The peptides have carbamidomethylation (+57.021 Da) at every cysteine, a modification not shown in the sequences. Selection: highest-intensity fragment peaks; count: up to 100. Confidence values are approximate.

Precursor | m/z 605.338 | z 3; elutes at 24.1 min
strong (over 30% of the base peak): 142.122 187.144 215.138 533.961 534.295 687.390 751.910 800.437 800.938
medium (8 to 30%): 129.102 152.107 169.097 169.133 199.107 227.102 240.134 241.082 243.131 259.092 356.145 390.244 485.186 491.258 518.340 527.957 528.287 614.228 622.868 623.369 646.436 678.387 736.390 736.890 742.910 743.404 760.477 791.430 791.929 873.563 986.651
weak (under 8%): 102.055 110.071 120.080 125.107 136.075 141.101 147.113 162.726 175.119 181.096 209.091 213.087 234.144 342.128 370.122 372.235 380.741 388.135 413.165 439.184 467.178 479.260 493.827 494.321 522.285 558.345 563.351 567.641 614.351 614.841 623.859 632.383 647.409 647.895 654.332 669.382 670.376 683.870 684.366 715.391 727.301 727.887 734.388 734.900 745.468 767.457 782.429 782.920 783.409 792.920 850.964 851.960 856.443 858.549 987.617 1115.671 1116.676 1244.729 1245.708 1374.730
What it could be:
1) LTPEEEEILNKKRSK, probability 0.99
Mods: none
Elemental formula: C78H136N22O27
Bond coverage: 14 of 14
From protein: Small ribosomal subunit protein eS8 (RPS8, P62241)
Residues: 129-143
Organism: Homo sapiens
Precursor neutral mass: 1812.992 Da
Order not shown by the fragments: none
Assignments: y(13)^3+i at 534.30, y(13)^2+i at 800.94, y(13)^3 at 533.96, y(13)^2 at 800.44, a(2) at 187.14, y(11)^2 at 687.39, y(12)^2 at 751.91, b(2) at 215.14, y(1)-H2O at 129.10, y(13)-NH3^2 at 791.93, y(6) at 760.48, y(4) at 518.34, y(7) at 873.56, y(12)-NH3^2 at 743.40, int PEEEE at 614.23, y(3) at 390.24, y(11)-H2O^2 at 678.39, int PEE at 356.15, y(10)^2+i at 623.37, y(13)-H2O^2 at 791.43, y(10)^2 at 622.87, y(12)-H2O^2 at 742.91, y(8) at 986.65, int PEEE at 485.19, y(5) at 646.44, Imm-E at 102.06, y(10)-NH3^2 at 614.35, y(1) at 147.11, int EEE at 388.14, y(9)^2 at 558.35, y(8)^2 at 493.83, int EEE-H2O at 370.12, y(6)^2 at 380.74, y(10) at 1244.73, y(2) at 234.14, y(14)^3 at 567.64, y(3)-H2O at 372.24, y(14)^2 at 850.96

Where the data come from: Taxon: Homo sapiens. The proteins were cleaved with trypsin. The mass spectrometer used was Orbitrap Exploris 240, with HCD as the fragmentation method.